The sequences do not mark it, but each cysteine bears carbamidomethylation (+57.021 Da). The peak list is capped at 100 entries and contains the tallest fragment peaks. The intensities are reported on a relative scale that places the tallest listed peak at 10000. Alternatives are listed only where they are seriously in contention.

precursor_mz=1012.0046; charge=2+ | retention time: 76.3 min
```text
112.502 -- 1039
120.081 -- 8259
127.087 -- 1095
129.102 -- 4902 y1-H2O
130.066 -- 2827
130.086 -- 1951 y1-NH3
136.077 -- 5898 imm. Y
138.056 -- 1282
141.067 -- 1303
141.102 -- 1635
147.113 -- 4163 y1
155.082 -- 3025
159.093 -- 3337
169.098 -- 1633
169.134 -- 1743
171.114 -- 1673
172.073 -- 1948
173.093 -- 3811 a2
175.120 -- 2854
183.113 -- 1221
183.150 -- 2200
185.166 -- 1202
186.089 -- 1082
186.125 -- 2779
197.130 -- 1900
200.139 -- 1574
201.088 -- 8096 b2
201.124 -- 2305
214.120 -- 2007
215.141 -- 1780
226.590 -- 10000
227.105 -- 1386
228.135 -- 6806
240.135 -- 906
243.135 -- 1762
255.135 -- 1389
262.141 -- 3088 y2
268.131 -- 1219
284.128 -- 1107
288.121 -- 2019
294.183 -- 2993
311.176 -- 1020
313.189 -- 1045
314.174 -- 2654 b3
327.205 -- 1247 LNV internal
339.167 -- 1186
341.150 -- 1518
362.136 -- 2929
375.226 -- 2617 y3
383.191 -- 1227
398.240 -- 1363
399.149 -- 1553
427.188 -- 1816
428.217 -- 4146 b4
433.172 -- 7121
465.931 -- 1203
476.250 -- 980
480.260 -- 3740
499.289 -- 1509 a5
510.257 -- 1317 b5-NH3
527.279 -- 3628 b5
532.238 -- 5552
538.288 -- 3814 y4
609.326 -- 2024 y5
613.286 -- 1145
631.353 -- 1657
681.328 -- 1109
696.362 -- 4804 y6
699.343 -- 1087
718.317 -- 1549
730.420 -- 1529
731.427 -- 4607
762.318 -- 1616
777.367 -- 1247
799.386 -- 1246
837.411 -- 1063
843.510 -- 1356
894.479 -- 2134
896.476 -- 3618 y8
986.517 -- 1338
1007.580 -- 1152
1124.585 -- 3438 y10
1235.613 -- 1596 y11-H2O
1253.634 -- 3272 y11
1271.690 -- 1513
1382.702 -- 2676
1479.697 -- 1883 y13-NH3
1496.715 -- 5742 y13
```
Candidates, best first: {"AELNVNEELDSLSAYLDK": 0.99}
Modified residues: none
Molecular formula: C87H139N21O34
Error: +7.6 ppm
Matched intensity: 36%

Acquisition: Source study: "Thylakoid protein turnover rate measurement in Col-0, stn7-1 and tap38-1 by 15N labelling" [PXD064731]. Taxonomy: Arabidopsis thaliana. Sample conditions: strain: Col-0; genotype: wild type; treatment: 15N metabolic labelling. Enzymatic digestion was performed using trypsin. Acquired on Orbitrap Exploris 240 with HCD.